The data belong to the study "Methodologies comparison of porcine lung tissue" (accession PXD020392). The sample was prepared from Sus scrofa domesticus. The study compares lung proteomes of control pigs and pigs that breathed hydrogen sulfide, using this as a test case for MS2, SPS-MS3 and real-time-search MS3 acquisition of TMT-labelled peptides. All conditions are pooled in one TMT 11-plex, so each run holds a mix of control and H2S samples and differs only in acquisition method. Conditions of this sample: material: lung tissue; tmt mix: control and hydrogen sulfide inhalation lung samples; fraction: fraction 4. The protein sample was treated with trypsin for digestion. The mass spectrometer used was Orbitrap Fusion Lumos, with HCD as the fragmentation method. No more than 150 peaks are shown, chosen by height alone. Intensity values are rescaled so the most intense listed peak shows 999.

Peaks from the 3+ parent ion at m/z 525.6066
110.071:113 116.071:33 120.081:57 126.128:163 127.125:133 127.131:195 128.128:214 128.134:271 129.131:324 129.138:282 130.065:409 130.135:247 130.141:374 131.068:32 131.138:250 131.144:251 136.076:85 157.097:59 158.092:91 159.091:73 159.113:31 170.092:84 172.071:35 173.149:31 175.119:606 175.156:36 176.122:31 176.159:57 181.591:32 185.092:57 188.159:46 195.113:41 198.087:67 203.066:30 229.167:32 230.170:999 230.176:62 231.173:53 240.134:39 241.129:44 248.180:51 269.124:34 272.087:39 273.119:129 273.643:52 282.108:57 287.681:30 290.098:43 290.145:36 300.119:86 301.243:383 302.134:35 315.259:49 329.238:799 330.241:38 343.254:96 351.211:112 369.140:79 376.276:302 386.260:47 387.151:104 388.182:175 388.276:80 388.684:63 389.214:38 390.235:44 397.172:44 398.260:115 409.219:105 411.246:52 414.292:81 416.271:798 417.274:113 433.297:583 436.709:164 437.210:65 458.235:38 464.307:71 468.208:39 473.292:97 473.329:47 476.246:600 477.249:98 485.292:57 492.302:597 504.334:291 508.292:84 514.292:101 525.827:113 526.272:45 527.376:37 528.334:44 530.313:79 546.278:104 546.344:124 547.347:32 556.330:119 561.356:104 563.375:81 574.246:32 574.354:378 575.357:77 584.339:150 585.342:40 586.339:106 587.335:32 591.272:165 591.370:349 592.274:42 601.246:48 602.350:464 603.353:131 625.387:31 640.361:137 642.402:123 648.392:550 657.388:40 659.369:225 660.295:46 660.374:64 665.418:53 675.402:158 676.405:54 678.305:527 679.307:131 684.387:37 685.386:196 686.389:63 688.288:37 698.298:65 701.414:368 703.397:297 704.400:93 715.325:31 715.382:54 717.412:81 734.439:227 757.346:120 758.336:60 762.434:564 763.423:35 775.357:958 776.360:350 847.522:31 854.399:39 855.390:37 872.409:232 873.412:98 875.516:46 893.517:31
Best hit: [TMT6plex]-VSWTPPSDSVDR
Reliability: confident
Modifications: a TMT 6/10/11-plex tag on the N-terminus
Elemental formula: C66[13C]4H108N17[15N]O23
Theoretical neutral mass: 1573.7939 Da
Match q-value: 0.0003
Residues whose order the peaks leave open: none
Labelled peaks: 126.13 is reporter; 127.13 is reporter; 127.13 is reporter; 128.13 is reporter; 128.13 is reporter; 129.13 is reporter; 129.14 is reporter; 130.14 is reporter; 130.14 is reporter; 131.14 is reporter; 131.14 is reporter; 157.10 is internal PS-CO; 158.09 is y1-NH3; 159.09 is imm. W; 175.12 is y1; 176.12 is y1 M+1; 185.09 is internal PS; 195.11 is y3++; 203.07 is internal SD; 230.17 is whole tag; 231.17 is whole tag M+1; 272.09 is internal SDS-H2O; 273.12 is y2-NH3; 282.11 is internal PSD-H2O; 290.10 is internal SDS; 290.15 is y2; 300.12 is internal PSD; 301.24 is a1; 302.13 is internal DSV; 329.24 is b1; 330.24 is b1 M+1; 387.15 is internal PSDS; 388.18 is y7++; 388.28 is a2; 388.68 is y7++ M+1; 389.21 is y3; 397.17 is internal PPSD; 398.26 is b2-H2O; 416.27 is b2; 417.27 is b2 M+1; 436.71 is y8++; 437.21 is y8++ M+1; 458.24 is y4-H2O; 476.25 is y4; 477.25 is y4 M+1; 574.25 is y5-NH3; 574.35 is a3; 575.36 is a3 M+1; 584.34 is b3-H2O; 585.34 is b3-H2O M+1; 591.27 is y5; 592.27 is y5 M+1; 601.25 is internal PSDSVD; 602.35 is b3; 603.35 is b3 M+1; 660.30 is y6-H2O; 675.40 is a4; 676.41 is a4 M+1; 678.31 is y6; 679.31 is y6 M+1; 685.39 is b4-H2O; 686.39 is b4-H2O M+1; 703.40 is b4; 704.40 is b4 M+1; 757.35 is y7-H2O; 758.34 is y7-NH3; 775.36 is y7; 776.36 is y7 M+1; 854.40 is y8-H2O; 855.39 is y8-NH3; 872.41 is y8; 873.41 is y8 M+1
Looks chimeric with: [TMT6plex]-LALDM[Oxidation]EIHAYR (3+, m/z 526.28): 409.22 is y3; 414.29 is b2; 527.38 is b3; 546.28 is y4; 642.40 is b4